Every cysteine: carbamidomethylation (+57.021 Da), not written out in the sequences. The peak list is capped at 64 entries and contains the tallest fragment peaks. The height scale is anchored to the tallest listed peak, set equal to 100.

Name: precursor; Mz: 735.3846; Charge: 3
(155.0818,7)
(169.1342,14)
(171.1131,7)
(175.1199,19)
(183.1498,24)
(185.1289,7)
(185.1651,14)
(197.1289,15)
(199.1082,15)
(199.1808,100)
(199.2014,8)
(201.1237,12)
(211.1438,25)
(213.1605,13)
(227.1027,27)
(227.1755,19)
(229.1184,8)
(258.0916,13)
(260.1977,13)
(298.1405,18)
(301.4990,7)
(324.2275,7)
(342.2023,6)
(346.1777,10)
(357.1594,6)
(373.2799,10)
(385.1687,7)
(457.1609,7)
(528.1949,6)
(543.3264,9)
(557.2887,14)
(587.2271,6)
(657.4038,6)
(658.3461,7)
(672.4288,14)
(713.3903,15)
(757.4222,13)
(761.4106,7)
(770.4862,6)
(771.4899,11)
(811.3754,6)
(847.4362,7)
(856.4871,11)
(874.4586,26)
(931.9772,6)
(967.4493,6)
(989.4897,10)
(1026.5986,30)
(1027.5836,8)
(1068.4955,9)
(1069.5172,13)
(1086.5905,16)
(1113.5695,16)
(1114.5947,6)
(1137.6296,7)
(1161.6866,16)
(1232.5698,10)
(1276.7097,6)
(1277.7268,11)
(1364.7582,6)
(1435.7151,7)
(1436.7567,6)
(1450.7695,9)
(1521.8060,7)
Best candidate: IIDDPEASSN[Deamidated]DKFVALDLLK
Confidence in the match: 0.98
Modifications: deamidation on N10
Theoretical neutral mass: 2203.1260 Da
Error: +2.7 ppm
Cleavages seen: 11 of 19
Precursor neutral mass: 2203.132 Da
Stretches of unproven order: P5-E6, D11-F13, A15-D17, L19-K20
Explained peaks: y2 = 260.1977 | y3 = 373.2799 | y6 = 672.4288 | y7 = 771.4899 | y10 = 1161.6866 | y11 = 1276.7097 | y13 = 1450.7695 | y14 = 1521.8060 | y14(2+) = 761.4106 | y16(2+) = 874.4586 | y17(2+) = 931.9772 | y18(2+) = 989.4897 | b2 = 227.1755 | b3 = 342.2023 | a2 = 199.1808 | int(PEA) = 298.1405 | int(PEAS) = 385.1687 | int(PEASSN[Deamidated]) = 587.2271

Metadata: This sample is of Streptomyces peucetius subsp. caesius origin. The peptides come from proteins digested with trypsin. Instrument and fragmentation method: Q Exactive HF, HCD.